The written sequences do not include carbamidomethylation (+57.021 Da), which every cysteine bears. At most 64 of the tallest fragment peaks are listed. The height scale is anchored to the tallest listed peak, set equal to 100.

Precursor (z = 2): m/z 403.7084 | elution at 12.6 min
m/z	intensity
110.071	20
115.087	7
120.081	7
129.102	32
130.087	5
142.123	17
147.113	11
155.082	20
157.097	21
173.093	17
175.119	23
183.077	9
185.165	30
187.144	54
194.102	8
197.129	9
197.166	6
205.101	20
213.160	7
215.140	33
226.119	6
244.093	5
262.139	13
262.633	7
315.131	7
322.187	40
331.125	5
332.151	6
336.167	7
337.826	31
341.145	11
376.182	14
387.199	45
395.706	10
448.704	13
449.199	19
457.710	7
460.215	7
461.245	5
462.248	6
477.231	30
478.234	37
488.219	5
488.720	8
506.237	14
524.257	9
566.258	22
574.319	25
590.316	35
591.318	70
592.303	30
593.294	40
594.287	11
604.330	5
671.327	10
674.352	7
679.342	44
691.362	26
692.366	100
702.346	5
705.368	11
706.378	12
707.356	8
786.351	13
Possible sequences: {"GGTLSM(+15.99)PK": "moderate"}
Assignments:
  147.113 y1
  478.234 y4
  591.318 y5
  692.366 y6
  129.102 y1-H2O
  130.087 y1-NH3
  460.215 y4-H2O
  674.352 y6-H2O
Probably mixed in: EAPQDFHPDR/3 at m/z 404.52, with y1 175.119, y3 387.199, y4 524.257, y5 671.327, y6 786.351

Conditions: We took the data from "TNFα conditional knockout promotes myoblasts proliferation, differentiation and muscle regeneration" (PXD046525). Sample source (organism): Mus musculus. Sample details: material: primary myoblasts; genotype: floxed control (Tnf flox); time: 2 days differentiation; extract: nuclear protein fraction. Cleavage enzyme: trypsin. Mass spectrometer: Orbitrap Exploris 480. Fragmentation method: HCD.